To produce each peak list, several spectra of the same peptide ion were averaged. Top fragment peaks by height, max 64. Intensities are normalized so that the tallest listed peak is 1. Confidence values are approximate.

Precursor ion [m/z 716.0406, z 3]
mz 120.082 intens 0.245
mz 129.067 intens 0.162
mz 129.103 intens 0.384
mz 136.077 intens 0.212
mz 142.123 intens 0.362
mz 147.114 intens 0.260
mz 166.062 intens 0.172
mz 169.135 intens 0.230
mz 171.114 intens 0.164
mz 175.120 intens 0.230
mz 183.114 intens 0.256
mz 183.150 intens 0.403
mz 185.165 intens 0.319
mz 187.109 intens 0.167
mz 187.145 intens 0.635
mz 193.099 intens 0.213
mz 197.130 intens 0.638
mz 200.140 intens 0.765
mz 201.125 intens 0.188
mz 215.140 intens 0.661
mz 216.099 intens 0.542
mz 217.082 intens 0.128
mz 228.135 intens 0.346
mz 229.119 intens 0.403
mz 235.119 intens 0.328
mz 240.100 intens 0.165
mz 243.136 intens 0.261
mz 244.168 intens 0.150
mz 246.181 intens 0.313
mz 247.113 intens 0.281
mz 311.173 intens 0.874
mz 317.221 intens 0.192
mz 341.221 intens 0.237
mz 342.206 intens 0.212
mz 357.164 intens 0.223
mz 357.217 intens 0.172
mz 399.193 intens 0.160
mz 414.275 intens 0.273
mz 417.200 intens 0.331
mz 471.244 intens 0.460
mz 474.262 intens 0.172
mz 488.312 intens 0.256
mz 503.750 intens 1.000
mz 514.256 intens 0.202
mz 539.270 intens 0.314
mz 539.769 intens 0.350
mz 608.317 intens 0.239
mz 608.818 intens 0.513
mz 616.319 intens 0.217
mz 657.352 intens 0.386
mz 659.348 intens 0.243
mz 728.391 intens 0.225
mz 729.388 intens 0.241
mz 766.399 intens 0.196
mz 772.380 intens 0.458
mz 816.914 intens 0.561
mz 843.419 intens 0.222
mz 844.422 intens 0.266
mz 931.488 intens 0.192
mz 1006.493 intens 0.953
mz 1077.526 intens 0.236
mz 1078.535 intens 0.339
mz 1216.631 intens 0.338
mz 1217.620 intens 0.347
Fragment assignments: 129.103 [y1-H2O]; 147.114 [y1]; 171.114 [y3 2+]; 187.145 [a2]; 197.130 [b2-H2O]; 215.140 [b2]; 244.168 [y2]; 311.173 [b3-H2O]; 341.221 [y3]; 417.200 [internal TDVT]; 539.769 [y9 2+]; 657.352 [y5]; 844.422 [y7]; 1078.535 [y9]
Sequence: ITNITDVTPIPHN(ox)GC(cam)RPPK
Posterior probability: 90%
Mods: oxidation on N13 and carbamidomethylation on C15; Elemental formula: C92H152N28O29S; Taxon: Escherichia coli; Residues whose order the peaks leave open: I1-T2, N3-I10, P11-H12, N13-G14, C15-R16

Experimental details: This sample is of Escherichia coli origin. Fragmentation | HCD.